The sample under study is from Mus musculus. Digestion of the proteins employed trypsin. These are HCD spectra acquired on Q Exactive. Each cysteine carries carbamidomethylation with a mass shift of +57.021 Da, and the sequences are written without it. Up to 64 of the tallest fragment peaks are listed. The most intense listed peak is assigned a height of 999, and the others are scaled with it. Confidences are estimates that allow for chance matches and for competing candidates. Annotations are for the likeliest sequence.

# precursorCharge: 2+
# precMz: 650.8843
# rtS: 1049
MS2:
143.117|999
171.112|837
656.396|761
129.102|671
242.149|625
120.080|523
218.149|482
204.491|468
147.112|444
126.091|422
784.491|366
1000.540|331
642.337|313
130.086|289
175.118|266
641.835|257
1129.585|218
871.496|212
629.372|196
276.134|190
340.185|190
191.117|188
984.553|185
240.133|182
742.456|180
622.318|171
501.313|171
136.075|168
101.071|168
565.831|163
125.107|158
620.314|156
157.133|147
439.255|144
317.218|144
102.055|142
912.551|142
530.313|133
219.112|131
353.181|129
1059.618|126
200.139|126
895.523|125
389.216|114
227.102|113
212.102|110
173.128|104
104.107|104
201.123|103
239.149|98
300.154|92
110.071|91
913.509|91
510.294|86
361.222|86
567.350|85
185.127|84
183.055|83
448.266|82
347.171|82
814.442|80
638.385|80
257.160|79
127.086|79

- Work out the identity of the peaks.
  a2 at 143.117 | b2 at 171.112 | y6 at 656.396 | y1-H2O at 129.102 | b3 at 242.149 | immonium F at 120.080 | y2 at 218.149 | y1 at 147.112 | y7 at 784.491 | y1-NH3 at 130.086 | internal FQ at 276.134 | internal PEI at 340.185 | internal AF-CO at 191.117 | b9 at 984.553 | immonium Q at 101.071 | y10^2 at 565.831 | internal IA-CO at 157.133 | internal PEIV at 439.255 | y3 at 317.218 | immonium E at 102.055 | y8 at 912.551 | y9^2 at 530.313 | internal AF at 219.112 | y9 at 1059.618 | y2-H2O at 200.139 | y8-NH3 at 895.523 | b4 at 389.216 | internal PE at 227.102 | y2-NH3 at 201.123 | internal PEIVA at 510.294 | a4 at 361.222 | internal IA at 185.127 | y8-NH3^2 at 448.266 | internal AFQ at 347.171 | y6-H2O at 638.385 | internal QK at 257.160

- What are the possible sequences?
  GIAFQKPEIVAK
Certainty: high, 99%